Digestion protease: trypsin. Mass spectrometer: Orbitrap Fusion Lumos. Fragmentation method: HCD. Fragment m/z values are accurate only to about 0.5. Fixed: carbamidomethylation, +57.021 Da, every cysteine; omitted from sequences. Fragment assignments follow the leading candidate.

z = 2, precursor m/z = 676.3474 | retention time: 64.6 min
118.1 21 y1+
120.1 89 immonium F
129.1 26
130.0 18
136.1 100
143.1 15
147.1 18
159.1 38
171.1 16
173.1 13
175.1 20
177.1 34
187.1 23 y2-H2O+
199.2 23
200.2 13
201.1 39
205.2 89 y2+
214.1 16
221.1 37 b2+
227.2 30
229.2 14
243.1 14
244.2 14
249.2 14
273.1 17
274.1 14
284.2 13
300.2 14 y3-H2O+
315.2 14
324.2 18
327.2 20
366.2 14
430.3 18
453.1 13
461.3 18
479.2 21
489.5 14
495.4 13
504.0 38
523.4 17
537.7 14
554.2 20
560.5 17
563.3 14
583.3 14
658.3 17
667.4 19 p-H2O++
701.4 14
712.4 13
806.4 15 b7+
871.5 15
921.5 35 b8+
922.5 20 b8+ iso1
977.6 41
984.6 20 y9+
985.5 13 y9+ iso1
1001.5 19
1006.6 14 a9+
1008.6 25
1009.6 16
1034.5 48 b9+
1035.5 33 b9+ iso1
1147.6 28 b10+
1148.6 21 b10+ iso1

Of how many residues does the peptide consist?
It contains 12 residues.

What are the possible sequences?
YGFTTVHDLLSV, 99%